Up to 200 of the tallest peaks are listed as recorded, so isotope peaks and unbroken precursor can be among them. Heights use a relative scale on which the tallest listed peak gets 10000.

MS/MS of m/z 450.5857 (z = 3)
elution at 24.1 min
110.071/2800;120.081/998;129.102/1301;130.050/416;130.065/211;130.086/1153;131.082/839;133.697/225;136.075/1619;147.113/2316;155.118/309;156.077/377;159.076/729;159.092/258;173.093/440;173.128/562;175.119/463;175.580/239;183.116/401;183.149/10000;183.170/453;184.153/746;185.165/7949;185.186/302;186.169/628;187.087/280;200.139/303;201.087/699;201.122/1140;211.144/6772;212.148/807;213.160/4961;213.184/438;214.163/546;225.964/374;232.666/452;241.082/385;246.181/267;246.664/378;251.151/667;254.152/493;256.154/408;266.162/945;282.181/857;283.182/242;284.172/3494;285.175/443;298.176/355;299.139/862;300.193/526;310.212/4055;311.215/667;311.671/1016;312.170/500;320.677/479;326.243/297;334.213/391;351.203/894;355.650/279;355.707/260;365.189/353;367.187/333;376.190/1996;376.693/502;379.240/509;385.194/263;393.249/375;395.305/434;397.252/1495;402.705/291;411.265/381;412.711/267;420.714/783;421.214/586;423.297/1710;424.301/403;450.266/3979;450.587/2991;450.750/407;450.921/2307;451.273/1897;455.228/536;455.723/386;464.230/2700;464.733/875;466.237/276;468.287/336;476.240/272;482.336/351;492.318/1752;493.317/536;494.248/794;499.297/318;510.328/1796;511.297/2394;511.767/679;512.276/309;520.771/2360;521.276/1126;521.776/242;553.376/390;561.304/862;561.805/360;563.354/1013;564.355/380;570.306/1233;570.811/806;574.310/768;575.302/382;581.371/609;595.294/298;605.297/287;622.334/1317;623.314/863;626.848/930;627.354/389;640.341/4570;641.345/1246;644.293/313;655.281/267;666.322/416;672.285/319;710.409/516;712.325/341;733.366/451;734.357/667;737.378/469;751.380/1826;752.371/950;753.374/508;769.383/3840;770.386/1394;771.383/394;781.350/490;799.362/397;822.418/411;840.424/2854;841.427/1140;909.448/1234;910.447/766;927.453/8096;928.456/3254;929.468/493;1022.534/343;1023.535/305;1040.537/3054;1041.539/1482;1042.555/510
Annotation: 147.11 y1 +K, 284.17 y2 +H, 397.25 y3 +L, 511.30 y4 +N, 256.15 y4++, 640.34 y5 +E, 320.68 y5++, 769.38 y6 +E, 385.19 y6++, 840.42 y7 +A, 420.71 y7++, 927.45 y8 +S, 464.23 y8++, 1040.54 y9 +L, 520.77 y9++, 570.31 y10++ +V, 626.85 y11++ +L, 211.14 b2 +PL, 310.21 b3 +V, 423.30 b4 +L, 510.33 b5 +S, 581.37 b6 +A, 710.41 b7 +E, 129.10 y1-H2O, 130.09 y1-NH3, 266.16 y2-H2O, 622.33 y5-H2O, 623.31 y5-NH3, 311.67 y5-H2O++, 751.38 y6-H2O, 376.19 y6-H2O++, 909.45 y8-H2O, 455.23 y8-H2O++, 1022.53 y9-H2O, 511.77 y9-H2O++, 561.30 y10-H2O++, 492.32 b5-H2O, 563.35 b6-H2O, 183.15 a2, 395.31 a4, 482.34 a5, 450.59 p+++, 131.08 int. SA-CO, 159.08 int. SA, 173.09 int. AE-CO, 173.13 int. LS-CO, 185.17 int. LV-CO, 201.09 int. AE, 201.12 int. LS, 213.16 int. LV, 251.15 int. LH, 282.18 int. VLS-H2O, 300.19 int. VLS, 326.24 int. LVL, 110.07 imm H, 184.15 a2 iso1, 186.17 int. LV-CO iso1, 212.15 b2 iso1, 214.16 int. LV iso1, 283.18 int. VLS-H2O iso1, 285.18 y2 iso1, 311.22 b3 iso1, 312.17 y5-H2O++ iso1, 376.69 y6-H2O++ iso1, 421.21 y7++ iso1, 424.30 b4 iso1, 450.92 p+++ iso1, 464.73 y8++ iso1, 493.32 b5-H2O iso1, 521.28 y9++ iso1, 521.78 y9++ iso2, 561.81 y10-H2O++ iso1, 564.36 b6-H2O iso1, 570.81 y10++ iso1, 627.35 y11++ iso1, 641.35 y5 iso1, 770.39 y6 iso1, 771.38 y6 iso2, 841.43 y7 iso1, 910.45 y8-H2O iso1, 928.46 y8 iso1, 1023.54 y9-H2O iso1, 1041.54 y9 iso1
Peptide: PLVLSAEENLHK
Certainty: high, 99%
Runners-up: n/a
Molecular formula: C60H100N16O19
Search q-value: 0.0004

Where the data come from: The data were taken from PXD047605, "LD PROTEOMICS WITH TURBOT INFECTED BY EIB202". The sample originates from Scophthalmus maximus. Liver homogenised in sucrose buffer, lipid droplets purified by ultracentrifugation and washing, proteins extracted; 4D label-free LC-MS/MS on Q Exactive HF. The sample was digested using trypsin. The peptide ions were fragmented by HCD; the mass spectrometer was Q Exactive HF.